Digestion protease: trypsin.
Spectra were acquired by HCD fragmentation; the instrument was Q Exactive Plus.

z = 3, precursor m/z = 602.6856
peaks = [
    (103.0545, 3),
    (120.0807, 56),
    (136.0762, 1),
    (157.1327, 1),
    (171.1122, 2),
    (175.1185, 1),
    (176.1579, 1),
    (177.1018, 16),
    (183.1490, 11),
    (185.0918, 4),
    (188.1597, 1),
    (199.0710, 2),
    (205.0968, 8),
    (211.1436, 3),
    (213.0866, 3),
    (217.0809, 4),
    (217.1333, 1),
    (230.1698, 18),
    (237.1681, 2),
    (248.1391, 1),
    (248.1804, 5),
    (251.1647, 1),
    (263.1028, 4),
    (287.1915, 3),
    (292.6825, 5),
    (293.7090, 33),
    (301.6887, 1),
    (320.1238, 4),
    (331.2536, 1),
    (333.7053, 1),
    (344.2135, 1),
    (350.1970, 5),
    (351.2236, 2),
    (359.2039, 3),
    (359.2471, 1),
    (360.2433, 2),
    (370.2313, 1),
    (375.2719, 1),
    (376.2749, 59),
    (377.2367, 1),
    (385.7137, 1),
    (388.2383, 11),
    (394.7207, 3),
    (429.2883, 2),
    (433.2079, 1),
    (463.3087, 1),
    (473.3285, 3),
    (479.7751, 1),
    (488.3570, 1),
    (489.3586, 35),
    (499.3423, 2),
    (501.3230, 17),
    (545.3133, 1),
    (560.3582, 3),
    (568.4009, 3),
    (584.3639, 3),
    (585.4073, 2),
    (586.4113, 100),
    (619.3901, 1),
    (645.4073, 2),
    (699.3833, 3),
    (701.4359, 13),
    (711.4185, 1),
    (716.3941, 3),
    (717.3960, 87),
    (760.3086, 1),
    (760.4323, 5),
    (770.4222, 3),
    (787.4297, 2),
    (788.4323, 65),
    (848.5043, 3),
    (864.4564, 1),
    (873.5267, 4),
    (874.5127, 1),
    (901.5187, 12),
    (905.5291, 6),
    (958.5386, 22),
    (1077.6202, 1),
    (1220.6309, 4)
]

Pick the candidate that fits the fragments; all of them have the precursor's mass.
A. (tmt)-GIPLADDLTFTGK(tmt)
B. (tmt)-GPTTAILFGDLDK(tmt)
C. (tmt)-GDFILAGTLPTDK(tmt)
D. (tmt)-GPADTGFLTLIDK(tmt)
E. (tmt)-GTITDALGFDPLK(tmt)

Choice E, (tmt)-GTITDALGFDPLK(tmt). Matched b and y ions stand at 3 for A, 3 for B, 3 for C, 3 for D and 17 for E.

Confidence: almost certain
Explained peaks: y3+ = 586.4113, b5+ = 717.3960, b6+ = 788.4323, y1+ = 376.2749, immonium F = 120.0807, y2+ = 489.3586, y3++ = 293.7090, b8+ = 958.5386, whole tag = 230.1698, b3+ = 501.3230, GF-CO internal = 177.1018, y4+ = 701.4359, b7+ = 901.5187, b2+ = 388.2383, PL-CO internal = 183.1490, GF internal = 205.0968, y6+ = 905.5291, y12++ = 760.4323, b10+ = 1220.6309, GFD internal = 320.1238, a7+ = 873.5267, TD internal = 217.0809, DP-CO internal = 185.0918, FD internal = 263.1028, a3+ = 473.3285, b4-H2O+ = 584.3639, DP internal = 213.0866, PL internal = 211.1436, b5-H2O+ = 699.3833, y5+ = 848.5043, b1+ = 287.1915, y3-H2O+ = 568.4009, b6-H2O+ = 770.4222, TD-H2O internal = 199.0710, LG internal = 171.1122, a2+ = 360.2433, y4++ = 351.2236, LGFD internal = 433.2079, y1-NH3+ = 359.2471, b2-H2O+ = 370.2313